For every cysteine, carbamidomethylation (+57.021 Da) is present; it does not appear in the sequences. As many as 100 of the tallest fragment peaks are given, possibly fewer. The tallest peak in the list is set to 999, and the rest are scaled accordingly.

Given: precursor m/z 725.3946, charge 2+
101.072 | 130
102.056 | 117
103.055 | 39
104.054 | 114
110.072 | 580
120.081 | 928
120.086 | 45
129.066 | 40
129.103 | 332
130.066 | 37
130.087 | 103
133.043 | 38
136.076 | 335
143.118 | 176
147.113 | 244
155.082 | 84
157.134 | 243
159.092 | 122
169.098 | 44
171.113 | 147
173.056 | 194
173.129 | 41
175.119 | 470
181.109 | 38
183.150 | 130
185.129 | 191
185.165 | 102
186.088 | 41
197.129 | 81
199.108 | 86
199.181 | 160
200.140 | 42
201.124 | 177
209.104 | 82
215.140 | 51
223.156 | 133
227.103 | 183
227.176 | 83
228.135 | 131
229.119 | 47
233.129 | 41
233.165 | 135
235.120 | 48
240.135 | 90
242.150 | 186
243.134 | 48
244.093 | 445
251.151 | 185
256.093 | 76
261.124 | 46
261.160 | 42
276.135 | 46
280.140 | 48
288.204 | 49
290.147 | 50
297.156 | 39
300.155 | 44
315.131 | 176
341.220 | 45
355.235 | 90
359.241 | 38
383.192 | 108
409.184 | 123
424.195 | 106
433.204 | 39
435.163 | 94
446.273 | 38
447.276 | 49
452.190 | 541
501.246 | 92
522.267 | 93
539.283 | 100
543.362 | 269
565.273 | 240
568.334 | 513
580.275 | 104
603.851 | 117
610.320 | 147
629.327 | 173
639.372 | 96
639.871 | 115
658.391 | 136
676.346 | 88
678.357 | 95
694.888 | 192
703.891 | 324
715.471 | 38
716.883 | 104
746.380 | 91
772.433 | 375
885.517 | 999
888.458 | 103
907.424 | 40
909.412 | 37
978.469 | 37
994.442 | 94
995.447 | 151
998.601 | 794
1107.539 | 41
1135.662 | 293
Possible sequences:
- [+43.0058]-EAAHLLNDALAIR	firm
Modified residues: carbamylation on the N-terminus
Elemental formula: C62H104N20O20
Matched intensity: 54%
Protein: Kinesin light chain 2 (KLC2, Q9H0B6)
Residues: 258-270
Species: Homo sapiens
Neutral mass: 1448.775 Da
What each peak is:
ion	m/z
y1	175.119
y2	288.204
y3	359.241
y5	543.362
y6	658.391
y7	772.433
y8	885.517
y9	998.601
y10	1135.662
y10(2+)	568.334
y11(2+)	603.851
y12(2+)	639.372
b1	173.056
b2	244.093
b3	315.131
b4	452.190
b5	565.273
b6	678.357
b8	907.424
b9	978.469
a4	424.195
p-NH3(2+)	716.883
int(AL-CO)	157.134
int(AH-CO)	181.109
int(AL)	185.129
int(LL-CO)	199.181
int(LN-CO)	200.140
int(AH)	209.104
int(HL-CO)	223.156
int(LL)	227.176
int(LN)	228.135
int(HL)	251.151
int(AAH)	280.140
int(DAL)	300.155
int(LLN)	341.220
imm(E)	102.056
imm(H)	110.072
y12(2+) iso1	639.871

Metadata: Taxonomy: Homo sapiens. Sample conditions: material: kidney tissue; method: LC-MS/MS, Q Exactive HF. The protease used was trypsin. Fragment ions were generated by HCD.